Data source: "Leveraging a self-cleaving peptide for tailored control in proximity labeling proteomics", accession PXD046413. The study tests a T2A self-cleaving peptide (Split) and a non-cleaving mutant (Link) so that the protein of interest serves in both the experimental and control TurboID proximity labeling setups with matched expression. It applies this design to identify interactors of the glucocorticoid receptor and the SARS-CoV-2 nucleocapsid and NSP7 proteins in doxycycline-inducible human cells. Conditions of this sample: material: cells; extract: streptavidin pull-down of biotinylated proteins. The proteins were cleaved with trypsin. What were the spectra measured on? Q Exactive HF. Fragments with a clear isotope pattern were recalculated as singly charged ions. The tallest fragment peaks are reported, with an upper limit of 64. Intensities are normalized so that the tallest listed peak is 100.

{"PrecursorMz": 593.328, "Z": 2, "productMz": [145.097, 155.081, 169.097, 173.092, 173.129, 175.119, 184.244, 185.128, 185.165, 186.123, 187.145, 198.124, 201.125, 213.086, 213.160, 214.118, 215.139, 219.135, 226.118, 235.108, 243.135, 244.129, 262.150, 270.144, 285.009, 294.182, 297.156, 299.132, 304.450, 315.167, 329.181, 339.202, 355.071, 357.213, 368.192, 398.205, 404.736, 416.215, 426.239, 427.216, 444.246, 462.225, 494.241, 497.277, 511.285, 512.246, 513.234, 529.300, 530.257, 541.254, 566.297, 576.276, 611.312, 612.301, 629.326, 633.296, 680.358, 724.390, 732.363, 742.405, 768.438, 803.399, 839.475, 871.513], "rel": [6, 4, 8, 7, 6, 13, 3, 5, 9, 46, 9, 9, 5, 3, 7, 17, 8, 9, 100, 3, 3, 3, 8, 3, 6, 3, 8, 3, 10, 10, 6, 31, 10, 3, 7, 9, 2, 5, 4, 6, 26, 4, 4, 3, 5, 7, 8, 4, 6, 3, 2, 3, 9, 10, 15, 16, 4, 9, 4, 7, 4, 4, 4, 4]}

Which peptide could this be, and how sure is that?
NVTASGVIPQIS
Confidence in the match: firm

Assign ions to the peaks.
226.118 int(SGV-18), 186.123 a2, 339.202 int(IPQ), 444.246 y4, 214.118 b2, 629.326 b7, 612.301 b7-17, 315.167 b3, 611.312 b7-18, 219.135 y2, 513.234 b6-17, 297.156 b3-18, 742.405 b8, 512.246 b6-18, 368.192 b4-18, 530.257 b6, 427.216 y4-17, 329.181 y3-18, 201.125 y2-18, 426.239 y4-18, 357.213 int(SGVI), 244.129 int(SGV)

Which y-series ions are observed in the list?
y2 and y4.

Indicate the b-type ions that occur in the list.
b2, b3, b6, b7 and b8.

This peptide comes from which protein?
Propionyl-CoA carboxylase beta chain, mitochondrial (PCCB, P05166), residues 183 to 194.

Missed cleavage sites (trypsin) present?
No site was missed.